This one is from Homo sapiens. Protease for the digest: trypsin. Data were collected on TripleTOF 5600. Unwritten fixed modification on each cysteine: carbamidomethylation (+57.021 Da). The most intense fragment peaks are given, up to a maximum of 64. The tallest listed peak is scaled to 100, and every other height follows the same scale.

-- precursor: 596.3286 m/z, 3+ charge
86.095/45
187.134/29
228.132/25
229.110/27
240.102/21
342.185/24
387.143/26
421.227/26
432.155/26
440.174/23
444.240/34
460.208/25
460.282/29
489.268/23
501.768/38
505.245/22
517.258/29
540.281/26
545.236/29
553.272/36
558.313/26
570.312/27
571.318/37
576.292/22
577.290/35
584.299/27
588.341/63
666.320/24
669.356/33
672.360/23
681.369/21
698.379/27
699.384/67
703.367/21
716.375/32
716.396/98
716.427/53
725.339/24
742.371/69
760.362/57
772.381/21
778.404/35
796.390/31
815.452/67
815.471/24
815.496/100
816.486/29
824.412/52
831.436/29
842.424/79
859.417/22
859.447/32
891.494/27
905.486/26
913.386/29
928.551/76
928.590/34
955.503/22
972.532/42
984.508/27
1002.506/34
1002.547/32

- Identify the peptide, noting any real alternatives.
  LGGNYGPTVLVQQEALK - secure, 99%

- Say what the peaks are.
  - 86.095: L/I immonium
- 228.132: b3
- 342.185: b4
- 460.282: y4
- 505.245: b5
- 545.236: b6-NH3
- 571.318: y5-NH3
- 588.341: y5
- 698.379: y6-H2O
- 699.384: y6-NH3
- 716.396: y6
- 742.371: b8-H2O
- 760.362: b8
- 815.471: y7
- 831.436: a9
- 842.424: b9-NH3
- 859.417: b9
- 928.551: y8
- 955.503: b10-NH3
- 972.532: b10

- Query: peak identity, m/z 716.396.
  The identity of the m/z 716.396 peak is y6: the last 6 residues (QQEALK), charge 1+.